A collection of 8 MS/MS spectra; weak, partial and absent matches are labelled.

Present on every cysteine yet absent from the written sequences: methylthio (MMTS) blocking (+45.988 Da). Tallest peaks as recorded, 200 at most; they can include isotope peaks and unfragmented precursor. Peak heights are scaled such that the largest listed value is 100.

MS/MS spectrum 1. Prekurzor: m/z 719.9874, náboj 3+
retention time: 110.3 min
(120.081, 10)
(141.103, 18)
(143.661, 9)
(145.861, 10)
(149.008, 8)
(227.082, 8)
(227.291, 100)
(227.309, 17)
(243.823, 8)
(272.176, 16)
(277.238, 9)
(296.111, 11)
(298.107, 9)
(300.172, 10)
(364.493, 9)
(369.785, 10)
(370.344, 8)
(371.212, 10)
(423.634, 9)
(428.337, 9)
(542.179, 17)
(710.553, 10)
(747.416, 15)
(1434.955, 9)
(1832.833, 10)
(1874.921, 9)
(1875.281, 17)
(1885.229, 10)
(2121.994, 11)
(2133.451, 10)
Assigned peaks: 120.081 (F immonium) | 272.176 (a2) | 296.111 (y2) | 300.172 (b2) | 371.212 (b3) | 542.179 (y4)
ID: IWAFGPETTGPNM[Oxidation]VVDMCK [about even, 60%]

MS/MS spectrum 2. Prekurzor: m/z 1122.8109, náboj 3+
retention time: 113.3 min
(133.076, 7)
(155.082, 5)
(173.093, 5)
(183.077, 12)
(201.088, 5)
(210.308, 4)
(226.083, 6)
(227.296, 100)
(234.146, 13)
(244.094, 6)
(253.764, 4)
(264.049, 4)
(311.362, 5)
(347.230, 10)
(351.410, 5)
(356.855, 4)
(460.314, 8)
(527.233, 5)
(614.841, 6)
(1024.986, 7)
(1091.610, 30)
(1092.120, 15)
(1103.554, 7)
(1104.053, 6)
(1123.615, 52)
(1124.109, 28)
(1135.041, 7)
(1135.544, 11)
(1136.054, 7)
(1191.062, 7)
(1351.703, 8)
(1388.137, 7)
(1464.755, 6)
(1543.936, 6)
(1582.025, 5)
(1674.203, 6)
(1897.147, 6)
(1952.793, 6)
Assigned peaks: 173.093 (a2) | 183.077 (b2-H2O) | 201.088 (b2) | 234.146 (y2) | 347.230 (y3) | 460.314 (y4) | 1135.041 (y23 2+) | 1135.544 (y23 2+ isotope) | 1136.054 (y23 2+ 2nd isotope) | 1351.703 (y15)
ID: EAENCDCLQGFQVCHSLGGGTGSGM[Oxidation]GTLLISK [about even, 60%]

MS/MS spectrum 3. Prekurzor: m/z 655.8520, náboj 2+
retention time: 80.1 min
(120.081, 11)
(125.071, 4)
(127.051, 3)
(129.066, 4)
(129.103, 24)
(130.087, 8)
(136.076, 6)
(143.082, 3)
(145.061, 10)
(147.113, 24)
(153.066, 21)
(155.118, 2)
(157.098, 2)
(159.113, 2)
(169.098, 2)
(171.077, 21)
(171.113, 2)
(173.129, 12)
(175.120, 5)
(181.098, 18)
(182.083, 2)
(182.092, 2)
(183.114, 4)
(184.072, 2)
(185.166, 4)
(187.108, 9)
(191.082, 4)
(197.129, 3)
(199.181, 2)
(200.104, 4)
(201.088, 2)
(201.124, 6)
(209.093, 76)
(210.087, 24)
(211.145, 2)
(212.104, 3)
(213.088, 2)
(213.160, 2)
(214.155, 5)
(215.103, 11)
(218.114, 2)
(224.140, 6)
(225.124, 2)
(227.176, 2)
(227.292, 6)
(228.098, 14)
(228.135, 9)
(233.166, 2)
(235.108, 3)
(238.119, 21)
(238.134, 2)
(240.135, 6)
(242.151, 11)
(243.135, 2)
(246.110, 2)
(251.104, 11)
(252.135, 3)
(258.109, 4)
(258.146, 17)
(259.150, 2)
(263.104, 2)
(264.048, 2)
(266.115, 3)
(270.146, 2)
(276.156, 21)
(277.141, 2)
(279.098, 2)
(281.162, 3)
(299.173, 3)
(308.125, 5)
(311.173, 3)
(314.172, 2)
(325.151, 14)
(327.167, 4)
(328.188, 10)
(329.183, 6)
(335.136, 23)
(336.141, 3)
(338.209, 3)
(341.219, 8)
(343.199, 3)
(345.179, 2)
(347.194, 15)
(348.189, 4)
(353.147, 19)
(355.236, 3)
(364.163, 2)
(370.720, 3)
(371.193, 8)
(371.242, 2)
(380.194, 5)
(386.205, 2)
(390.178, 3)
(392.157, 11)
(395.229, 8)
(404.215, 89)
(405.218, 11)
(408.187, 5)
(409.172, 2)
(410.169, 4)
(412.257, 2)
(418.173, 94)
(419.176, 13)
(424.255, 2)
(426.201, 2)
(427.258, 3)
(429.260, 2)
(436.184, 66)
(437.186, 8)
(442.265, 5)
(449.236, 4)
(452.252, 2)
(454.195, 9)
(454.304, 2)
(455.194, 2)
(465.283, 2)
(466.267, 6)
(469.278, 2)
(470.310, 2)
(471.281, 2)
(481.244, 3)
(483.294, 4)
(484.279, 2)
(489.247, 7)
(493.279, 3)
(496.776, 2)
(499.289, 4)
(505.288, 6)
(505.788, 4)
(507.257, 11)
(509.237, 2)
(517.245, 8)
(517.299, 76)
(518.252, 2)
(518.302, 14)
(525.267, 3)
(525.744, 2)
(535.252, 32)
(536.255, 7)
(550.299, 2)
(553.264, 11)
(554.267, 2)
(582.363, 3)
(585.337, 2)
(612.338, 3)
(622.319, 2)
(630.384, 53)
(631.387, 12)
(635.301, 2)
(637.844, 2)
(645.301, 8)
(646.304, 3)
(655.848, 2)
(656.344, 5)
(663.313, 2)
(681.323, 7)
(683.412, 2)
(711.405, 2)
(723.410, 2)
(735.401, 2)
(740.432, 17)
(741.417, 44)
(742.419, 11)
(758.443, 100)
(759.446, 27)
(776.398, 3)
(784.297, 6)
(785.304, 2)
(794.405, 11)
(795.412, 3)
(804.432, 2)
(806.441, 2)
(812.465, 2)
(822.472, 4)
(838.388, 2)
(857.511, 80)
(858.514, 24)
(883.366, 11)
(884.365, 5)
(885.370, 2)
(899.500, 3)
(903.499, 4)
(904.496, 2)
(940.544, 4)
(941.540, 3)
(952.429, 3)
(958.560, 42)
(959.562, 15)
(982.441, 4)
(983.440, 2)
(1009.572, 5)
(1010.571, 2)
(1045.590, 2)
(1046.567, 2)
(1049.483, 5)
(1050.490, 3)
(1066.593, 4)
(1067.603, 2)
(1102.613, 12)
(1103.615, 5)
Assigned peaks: 127.051 (int(GS-H2O)) | 129.066 (int(GA)) | 129.103 (y1-H2O) | 130.087 (y1-NH3) | 145.061 (int(GS)) | 147.113 (y1) | 171.113 (int(LG)) | 173.129 (int(TV-CO)) | 181.098 (a2) | 183.114 (int(TV-H2O)) | 191.082 (b2-H2O) | 199.181 (int(IL-CO)) | 201.088 (int(AE)) | 201.124 (int(TV)) | 209.093 (b2) | 214.155 (int(QI-CO)) | 227.176 (int(IL)) | 228.098 (int(GST-H2O)) | 228.135 (int(VQ)) | 238.119 (a3) | 242.151 (int(QI)) | 246.110 (int(GST)) | 258.109 (int(GAE)) | 258.146 (y2-H2O) | 259.150 (y2-H2O isotope) | 266.115 (b3) | 276.156 (y2) | 325.151 (a4) | 329.183 (y3-H2O) | 335.136 (b4-H2O) | 336.141 (b4-H2O isotope) | 341.219 (int(VQI)) | 345.179 (int(GSTV)) | 347.194 (y3) | 353.147 (b4) | 355.236 (int(QIL)) | 370.720 (y7-H2O 2+) | 371.193 (int(LGAE)) | 386.205 (y4-H2O) | 404.215 (y4) | 405.218 (y4 isotope) | 412.257 (int(QILG)) | 426.201 (a5) | 429.260 (y8 2+) | 436.184 (b5-H2O) | 437.186 (b5-H2O isotope) | 442.265 (int(TVQI)) | 454.195 (b5) | 454.304 (int(VQIL)) | 455.194 (b5 isotope) | 499.289 (y5-H2O) | 517.299 (y5) | 518.302 (y5 isotope) | 525.267 (a6) | 535.252 (b6-H2O) | 536.255 (b6-H2O isotope) | 553.264 (b6) | 554.267 (b6 isotope) | 630.384 (y6) | 631.387 (y6 isotope) | 663.313 (b7-H2O) | 681.323 (b7) | 740.432 (y7-H2O) | 741.417 (y7-NH3) | 742.419 (y7-NH3 isotope) | 758.443 (y7) | 759.446 (y7 isotope) | 776.398 (b8-H2O) | 794.405 (b8) | 795.412 (b8 isotope) | 857.511 (y8) | 858.514 (y8 isotope) | 940.544 (y9-H2O) | 941.540 (y9-H2O isotope) | 958.560 (y9) | 959.562 (y9 isotope) | 1045.590 (y10) | 1102.613 (y11) | 1103.615 (y11 isotope)
ID: [Gln->pyro-Glu]-QPGSTVQILGAEK [almost certain, 99%]
Molecular formula: C57H95N15O20
Error: +1.3 ppm

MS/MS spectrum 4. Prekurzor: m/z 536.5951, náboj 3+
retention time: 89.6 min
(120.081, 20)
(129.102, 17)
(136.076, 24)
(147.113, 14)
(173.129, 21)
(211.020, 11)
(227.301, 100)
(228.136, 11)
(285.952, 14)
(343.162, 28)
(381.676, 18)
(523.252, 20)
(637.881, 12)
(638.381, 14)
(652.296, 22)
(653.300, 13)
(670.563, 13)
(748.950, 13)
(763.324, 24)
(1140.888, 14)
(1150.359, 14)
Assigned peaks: 120.081 (F immonium) | 129.102 (y1-H2O) | 147.113 (y1) | 228.136 (b2) | 343.162 (b3) | 381.676 (y6-H2O 2+) | 523.252 (y4) | 652.296 (y5) | 653.300 (y5 isotope) | 763.324 (y6-NH3)
ID: INDWVSLQENFDK [highly likely, 90%]
Molecular formula: C72H106N18O24
Error: +0.5 ppm

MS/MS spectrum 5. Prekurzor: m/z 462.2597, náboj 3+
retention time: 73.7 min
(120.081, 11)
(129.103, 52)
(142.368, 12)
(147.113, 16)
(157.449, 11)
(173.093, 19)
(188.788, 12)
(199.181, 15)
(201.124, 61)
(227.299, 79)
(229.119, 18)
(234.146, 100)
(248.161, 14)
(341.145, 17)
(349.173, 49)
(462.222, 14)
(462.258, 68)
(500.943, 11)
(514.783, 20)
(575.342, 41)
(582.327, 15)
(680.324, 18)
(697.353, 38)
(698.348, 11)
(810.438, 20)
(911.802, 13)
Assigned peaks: 129.103 (y1-H2O) | 147.113 (y1) | 201.124 (a2) | 229.119 (b2) | 234.146 (y2) | 341.145 (int(PEN)) | 349.173 (y3) | 514.783 (y9 2+) | 575.342 (y5) | 680.324 (b6-NH3) | 697.353 (b6) | 810.438 (b7)
ID: DLKPENLLLDSK [almost certain, 99%]
Molecular formula: C61H105N15O21
Error: -2.6 ppm

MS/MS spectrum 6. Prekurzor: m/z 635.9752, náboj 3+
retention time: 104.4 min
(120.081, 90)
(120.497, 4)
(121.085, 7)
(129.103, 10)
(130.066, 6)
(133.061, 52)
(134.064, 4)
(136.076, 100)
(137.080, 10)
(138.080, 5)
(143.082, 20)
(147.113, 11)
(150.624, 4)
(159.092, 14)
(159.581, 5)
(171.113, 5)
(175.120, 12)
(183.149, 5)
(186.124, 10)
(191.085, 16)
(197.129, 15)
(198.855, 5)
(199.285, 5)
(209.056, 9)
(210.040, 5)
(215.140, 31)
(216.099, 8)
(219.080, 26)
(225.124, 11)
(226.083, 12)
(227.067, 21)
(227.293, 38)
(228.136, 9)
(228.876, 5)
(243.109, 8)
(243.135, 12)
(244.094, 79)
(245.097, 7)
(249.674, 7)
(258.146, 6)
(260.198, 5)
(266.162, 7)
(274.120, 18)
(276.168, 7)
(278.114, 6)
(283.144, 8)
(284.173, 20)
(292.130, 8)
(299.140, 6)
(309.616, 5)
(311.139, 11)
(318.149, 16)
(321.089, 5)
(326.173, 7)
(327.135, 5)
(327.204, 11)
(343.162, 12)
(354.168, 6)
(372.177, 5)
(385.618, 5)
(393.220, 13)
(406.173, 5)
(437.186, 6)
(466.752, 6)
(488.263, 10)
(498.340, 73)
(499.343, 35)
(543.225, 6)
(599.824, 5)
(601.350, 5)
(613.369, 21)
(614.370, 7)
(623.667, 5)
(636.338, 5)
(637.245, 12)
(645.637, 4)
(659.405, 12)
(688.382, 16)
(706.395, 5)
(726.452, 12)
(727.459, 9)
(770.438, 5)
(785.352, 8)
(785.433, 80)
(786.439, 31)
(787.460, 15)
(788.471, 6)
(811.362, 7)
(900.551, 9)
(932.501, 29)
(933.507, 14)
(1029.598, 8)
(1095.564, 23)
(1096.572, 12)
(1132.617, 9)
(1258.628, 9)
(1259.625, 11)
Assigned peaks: 120.081 (F immonium) | 121.085 (F immonium isotope) | 129.103 (y1-H2O) | 136.076 (Y immonium) | 137.080 (Y immonium isotope) | 147.113 (y1) | 171.113 (int(IG)) | 216.099 (a2) | 226.083 (b2-H2O) | 227.067 (b2-NH3) | 244.094 (b2) | 245.097 (b2 isotope) | 258.146 (int(IGS)) | 266.162 (y2-H2O) | 274.120 (int(GSF-H2O)) | 283.144 (int(FY-CO)) | 284.173 (y2) | 292.130 (int(GSF)) | 299.140 (int(YY-CO)) | 311.139 (int(FY)) | 327.135 (int(YY)) | 393.220 (y7 2+) | 466.752 (y8 2+) | 488.263 (y4) | 601.350 (y5) | 688.382 (y6) | 785.433 (y7) | 786.439 (y7 isotope) | 811.362 (b7) | 932.501 (y8) | 933.507 (y8 isotope) | 1095.564 (y9) | 1096.572 (y9 isotope) | 1258.628 (y10) | 1259.625 (y10 isotope)
ID: DQIGSFYYFPSLGFHK [almost certain, 99%]
Molecular formula: C93H124N20O24
Error: -3.1 ppm

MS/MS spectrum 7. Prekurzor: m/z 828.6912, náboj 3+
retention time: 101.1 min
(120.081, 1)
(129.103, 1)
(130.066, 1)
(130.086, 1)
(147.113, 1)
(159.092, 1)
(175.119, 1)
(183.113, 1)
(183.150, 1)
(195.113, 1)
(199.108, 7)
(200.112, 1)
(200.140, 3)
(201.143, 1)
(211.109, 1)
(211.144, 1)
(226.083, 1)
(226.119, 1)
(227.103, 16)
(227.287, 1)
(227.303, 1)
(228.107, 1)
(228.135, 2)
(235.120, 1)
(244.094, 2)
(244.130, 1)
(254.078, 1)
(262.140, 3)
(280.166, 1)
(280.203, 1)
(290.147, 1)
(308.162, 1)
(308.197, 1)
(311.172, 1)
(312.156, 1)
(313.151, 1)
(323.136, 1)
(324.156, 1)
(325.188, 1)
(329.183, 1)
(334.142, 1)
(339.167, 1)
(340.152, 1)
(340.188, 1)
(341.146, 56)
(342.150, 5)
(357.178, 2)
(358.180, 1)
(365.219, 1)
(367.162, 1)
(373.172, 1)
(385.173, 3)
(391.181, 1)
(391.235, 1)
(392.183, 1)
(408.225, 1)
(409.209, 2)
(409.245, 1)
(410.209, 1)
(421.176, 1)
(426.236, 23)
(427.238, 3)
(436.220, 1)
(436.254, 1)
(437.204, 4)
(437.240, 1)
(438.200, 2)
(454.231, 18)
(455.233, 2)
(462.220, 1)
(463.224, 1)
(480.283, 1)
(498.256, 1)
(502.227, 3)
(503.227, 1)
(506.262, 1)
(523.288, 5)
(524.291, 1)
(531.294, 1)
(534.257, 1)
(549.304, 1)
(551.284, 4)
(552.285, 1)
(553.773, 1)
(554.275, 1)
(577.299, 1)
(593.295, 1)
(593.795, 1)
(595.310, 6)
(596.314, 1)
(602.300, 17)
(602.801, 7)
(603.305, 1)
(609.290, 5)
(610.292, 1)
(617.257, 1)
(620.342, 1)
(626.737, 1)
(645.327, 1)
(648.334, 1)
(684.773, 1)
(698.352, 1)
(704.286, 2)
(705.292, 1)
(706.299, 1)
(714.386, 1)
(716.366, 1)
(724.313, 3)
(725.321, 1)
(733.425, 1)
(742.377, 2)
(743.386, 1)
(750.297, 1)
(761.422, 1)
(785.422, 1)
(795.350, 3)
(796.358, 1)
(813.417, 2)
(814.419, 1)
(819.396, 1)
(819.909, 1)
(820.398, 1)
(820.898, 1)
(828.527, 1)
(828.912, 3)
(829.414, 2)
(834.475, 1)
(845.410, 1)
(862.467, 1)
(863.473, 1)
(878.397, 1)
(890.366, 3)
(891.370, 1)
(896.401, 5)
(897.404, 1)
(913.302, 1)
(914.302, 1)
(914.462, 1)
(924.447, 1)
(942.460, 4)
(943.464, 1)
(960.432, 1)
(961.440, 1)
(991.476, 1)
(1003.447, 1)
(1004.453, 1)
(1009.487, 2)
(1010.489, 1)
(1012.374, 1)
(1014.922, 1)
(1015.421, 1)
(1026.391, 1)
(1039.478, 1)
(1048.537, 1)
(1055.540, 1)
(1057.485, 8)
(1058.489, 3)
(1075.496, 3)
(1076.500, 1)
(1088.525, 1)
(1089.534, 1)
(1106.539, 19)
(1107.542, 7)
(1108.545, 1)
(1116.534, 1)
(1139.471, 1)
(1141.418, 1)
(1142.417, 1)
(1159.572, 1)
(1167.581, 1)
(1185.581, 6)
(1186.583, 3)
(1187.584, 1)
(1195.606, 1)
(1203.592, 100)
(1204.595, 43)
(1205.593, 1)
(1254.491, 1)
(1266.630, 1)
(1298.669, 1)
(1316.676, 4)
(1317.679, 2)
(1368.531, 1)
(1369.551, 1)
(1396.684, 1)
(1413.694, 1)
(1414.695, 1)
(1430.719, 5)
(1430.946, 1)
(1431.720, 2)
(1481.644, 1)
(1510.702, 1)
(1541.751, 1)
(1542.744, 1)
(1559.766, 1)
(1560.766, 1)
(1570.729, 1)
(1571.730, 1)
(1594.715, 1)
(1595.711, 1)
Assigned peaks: 159.092 (W immonium) | 175.119 (y1) | 200.140 (a2) | 201.143 (a2 isotope) | 211.109 (b2-NH3) | 228.135 (b2) | 290.147 (y2) | 329.183 (a3) | 339.167 (b3-H2O) | 340.152 (b3-NH3) | 357.178 (b3) | 358.180 (b3 isotope) | 502.227 (y4) | 503.227 (y4 isotope) | 617.257 (y5) | 684.773 (b12 2+) | 704.286 (y6) | 705.292 (y6 isotope) | 706.299 (y6 2nd isotope) | 819.396 (b7) | 890.366 (y7) | 891.370 (y7 isotope) | 1003.447 (y8) | 1004.453 (y8 isotope) | 1014.922 (y17 2+) | 1015.421 (y17 2+ isotope) | 1116.534 (y9) | 1368.531 (b12) | 1594.715 (b14) | 1595.711 (b14 isotope)
ID: VQEVPHEGPMCDLLWSDPDDR [highly likely, 90%]
Molecular formula: C105H158N28O36S3
Error: -1.5 ppm

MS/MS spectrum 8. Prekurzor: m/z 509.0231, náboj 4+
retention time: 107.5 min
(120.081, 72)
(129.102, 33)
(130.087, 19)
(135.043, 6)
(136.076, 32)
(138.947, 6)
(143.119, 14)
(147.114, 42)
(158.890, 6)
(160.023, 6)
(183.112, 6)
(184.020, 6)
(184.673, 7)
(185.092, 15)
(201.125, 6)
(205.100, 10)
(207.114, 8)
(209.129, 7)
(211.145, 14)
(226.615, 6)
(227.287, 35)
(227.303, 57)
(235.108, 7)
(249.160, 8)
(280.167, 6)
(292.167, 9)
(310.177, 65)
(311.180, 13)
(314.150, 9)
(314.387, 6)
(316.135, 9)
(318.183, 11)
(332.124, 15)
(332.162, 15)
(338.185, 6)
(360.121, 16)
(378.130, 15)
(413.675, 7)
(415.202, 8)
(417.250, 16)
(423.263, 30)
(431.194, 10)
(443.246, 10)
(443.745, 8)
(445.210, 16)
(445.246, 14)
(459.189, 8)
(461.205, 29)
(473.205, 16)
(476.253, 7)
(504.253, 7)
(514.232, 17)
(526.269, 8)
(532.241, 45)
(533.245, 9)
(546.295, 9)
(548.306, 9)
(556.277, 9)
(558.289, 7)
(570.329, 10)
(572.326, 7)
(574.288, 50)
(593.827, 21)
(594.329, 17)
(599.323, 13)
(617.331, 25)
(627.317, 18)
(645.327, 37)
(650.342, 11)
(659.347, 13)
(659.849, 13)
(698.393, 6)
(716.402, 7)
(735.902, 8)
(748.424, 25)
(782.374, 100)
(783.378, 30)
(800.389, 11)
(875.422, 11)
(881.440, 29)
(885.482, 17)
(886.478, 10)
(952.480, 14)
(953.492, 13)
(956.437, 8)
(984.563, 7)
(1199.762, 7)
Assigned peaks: 120.081 (F immonium) | 129.102 (y1-H2O) | 130.087 (y1-NH3) | 147.114 (y1) | 205.100 (b2) | 318.183 (b3) | 338.185 (int(TVH)) | 417.250 (b4) | 443.246 (y8 2+) | 443.745 (y8 2+ isotope) | 546.295 (b5) | 548.306 (y5) | 593.827 (y11 2+) | 594.329 (y11 2+ isotope) | 650.342 (y12-H2O 2+) | 659.347 (y12 2+) | 659.849 (y12 2+ isotope) | 698.393 (b7-H2O) | 716.402 (b7) | 748.424 (y7) | 885.482 (y8) | 886.478 (y8 isotope)
ID: FGIVEGLMTTVHSITATQK [almost certain, 99%]
Molecular formula: C90H149N23O28S
Error: -1.5 ppm

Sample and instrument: This sample is of Arabidopsis thaliana origin. The digest was prepared with trypsin. Fragment spectra were generated by HCD and measured on Orbitrap Exploris 480.